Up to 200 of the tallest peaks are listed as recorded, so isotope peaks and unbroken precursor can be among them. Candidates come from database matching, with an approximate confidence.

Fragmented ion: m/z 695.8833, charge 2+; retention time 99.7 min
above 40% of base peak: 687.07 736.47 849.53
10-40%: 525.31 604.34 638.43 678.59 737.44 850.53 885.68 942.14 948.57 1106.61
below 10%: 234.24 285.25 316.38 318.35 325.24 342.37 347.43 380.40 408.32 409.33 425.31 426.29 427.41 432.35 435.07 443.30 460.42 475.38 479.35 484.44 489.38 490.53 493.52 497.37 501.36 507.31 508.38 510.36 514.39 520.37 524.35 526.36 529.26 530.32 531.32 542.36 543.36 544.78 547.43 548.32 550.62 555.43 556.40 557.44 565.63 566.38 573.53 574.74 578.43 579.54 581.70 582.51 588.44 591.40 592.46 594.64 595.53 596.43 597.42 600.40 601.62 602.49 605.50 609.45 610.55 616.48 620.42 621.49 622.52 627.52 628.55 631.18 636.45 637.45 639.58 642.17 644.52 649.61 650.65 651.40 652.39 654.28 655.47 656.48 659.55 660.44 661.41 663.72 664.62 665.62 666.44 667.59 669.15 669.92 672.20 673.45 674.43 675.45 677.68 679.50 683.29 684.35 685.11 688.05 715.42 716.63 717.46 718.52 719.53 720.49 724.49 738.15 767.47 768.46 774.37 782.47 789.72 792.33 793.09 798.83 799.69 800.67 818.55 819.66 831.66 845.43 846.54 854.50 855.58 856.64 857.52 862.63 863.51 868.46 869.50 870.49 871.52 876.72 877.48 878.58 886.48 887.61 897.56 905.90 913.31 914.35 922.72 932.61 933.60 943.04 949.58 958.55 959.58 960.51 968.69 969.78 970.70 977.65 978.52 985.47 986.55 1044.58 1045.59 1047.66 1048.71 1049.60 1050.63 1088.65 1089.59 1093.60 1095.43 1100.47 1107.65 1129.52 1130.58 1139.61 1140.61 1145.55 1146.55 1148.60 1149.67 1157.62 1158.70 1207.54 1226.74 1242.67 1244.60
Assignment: GNLGTVLPEYLSK [99%]
PTMs: none
Theoretical neutral mass: 1389.7504 Da
Precursor error: +1.2 ppm
Matched intensity: 57%
Cleavages seen: 7 of 12
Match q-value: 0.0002
Measured neutral mass: 1389.752 Da
Order not shown by the fragments: G1-N2, P8-L11, S12-K13
Fragment annotation: 426.29 b5-NH3; 427.41 b5-NH3+i; 443.30 b5; 524.35 b6-H2O; 525.31 b6-NH3 or y9²⁺; 542.36 b6; 543.36 b6+i; 601.62 y11-H2O²⁺; 610.55 y11²⁺; 637.45 b7-H2O; 638.43 b7-NH3; 639.58 b7-NH3+i; 655.47 b7; 656.48 b7+i; 687.07 p-H2O²⁺; 736.47 y6; 737.44 y6+i; 849.53 y7; 850.53 y7+i; 863.51 b9-H2O; 948.57 y8; 949.58 y8+i; 1049.60 y9; 1050.63 y9+i; 1088.65 y10-H2O; 1089.59 y10-H2O+i; 1106.61 y10; 1107.65 y10+i; 1157.62 b11; 1158.70 b11+i

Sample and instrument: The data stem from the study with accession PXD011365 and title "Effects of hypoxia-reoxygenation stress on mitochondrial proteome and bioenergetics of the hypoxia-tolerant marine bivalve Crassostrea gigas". Sampled organism(s): Magallana gigas. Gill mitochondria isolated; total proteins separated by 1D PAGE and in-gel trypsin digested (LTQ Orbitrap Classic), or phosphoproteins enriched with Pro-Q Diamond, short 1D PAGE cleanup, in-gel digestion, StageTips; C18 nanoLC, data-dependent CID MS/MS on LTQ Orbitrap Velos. Recorded for this sample: material: gill mitochondria; extract: phosphoprotein-enriched mitochondrial proteins. The protease used was trypsin. Fragmentation | CID. Fragment tolerance: 0.5 m/z.